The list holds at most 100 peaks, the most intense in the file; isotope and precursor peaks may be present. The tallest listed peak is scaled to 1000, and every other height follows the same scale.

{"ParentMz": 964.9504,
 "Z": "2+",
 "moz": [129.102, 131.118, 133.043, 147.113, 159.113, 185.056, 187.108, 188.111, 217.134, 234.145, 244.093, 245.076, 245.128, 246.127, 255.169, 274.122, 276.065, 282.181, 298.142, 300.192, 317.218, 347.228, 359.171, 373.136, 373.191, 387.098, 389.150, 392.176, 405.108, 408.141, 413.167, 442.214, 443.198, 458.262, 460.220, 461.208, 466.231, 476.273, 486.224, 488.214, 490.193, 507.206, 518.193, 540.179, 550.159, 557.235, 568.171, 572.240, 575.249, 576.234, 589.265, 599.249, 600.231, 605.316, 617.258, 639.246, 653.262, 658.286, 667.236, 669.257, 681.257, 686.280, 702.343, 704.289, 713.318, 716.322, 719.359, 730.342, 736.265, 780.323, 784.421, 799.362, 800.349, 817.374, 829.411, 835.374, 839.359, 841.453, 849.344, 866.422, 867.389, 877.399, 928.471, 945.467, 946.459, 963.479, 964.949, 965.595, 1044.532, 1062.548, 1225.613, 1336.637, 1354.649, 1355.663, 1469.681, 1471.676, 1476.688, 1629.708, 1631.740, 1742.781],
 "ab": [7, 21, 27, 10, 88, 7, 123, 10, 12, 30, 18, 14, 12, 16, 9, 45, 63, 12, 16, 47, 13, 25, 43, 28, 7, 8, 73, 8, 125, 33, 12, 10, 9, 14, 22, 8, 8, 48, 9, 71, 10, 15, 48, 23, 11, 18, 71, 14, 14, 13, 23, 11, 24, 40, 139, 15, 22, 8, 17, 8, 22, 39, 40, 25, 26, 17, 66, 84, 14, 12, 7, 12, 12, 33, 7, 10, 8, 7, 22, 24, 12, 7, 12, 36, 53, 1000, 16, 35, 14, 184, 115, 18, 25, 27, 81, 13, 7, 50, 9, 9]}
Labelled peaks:
147.113  y1
234.145  y2
347.228  y3
476.273  y4
605.316  y5
719.359  y6
866.422  y7
1062.548  y9
1225.613  y10
1354.649  y11
1469.681  y12
1629.708  y13
1742.781  y14
187.108  b2
300.192  b3
460.220  b4
575.249  b5
704.289  b6
129.102  y1-H2O
458.262  y4-H2O
945.467  y8-H2O
946.459  y8-NH3
1044.532  y9-H2O
1336.637  y11-H2O
282.181  b3-H2O
442.214  b4-H2O
557.235  b5-H2O
686.280  b6-H2O
849.344  b7-H2O
159.113  a2
964.949  p^2+
217.134  internal-PF-CO
244.093  internal-NE
245.076  internal-DE
245.128  internal-PF
246.127  internal-LC(cam)-CO
274.122  internal-LC(cam)
276.065  internal-C(cam)D
359.171  internal-PFN
373.136  internal-NEE
373.191  internal-VLC(cam)
387.098  internal-C(cam)DE-H2O
389.150  internal-LC(cam)D
405.108  internal-C(cam)DE
408.141  internal-DEY
488.214  internal-PFNE
507.206  internal-DEYV
518.193  internal-LC(cam)DE
568.171  internal-C(cam)DEY
617.258  internal-PFNEE
730.342  internal-PFNEEL
133.043  immonium C(cam)
188.111  b2 13C
1355.663  y11 13C
Possible peptides: {"SVLC(cam)DEYVPFNEELSK": "99%"}
Chemical formula: C85H129N19O30S | Monoisotopic mass: 1927.8873 Da | Share of listed intensity explained: 58% | Bonds covered: 13 of 15 | From protein: Uncharacterized protein LOC113502037 (LOC113502037, A0A7E5WGF5) | Location: 86-101 | Species: Trichoplusia ni | Measured neutral mass: 1927.886 Da | Order not fixed by the main ion series: S1-V2, V8-P9

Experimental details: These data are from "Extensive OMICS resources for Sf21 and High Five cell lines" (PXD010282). Species listed for the study: Spodoptera frugiperda and Trichoplusia ni. Recorded for this sample: strain: High Five; material: cells; extract: tryptic peptides, high pH reversed-phase prefractionated; method: MaxQuant Andromeda peak list, HCD FTMS. Protein digestion was performed with trypsin. The software merged each recognised isotope cluster into one peak at charge 1.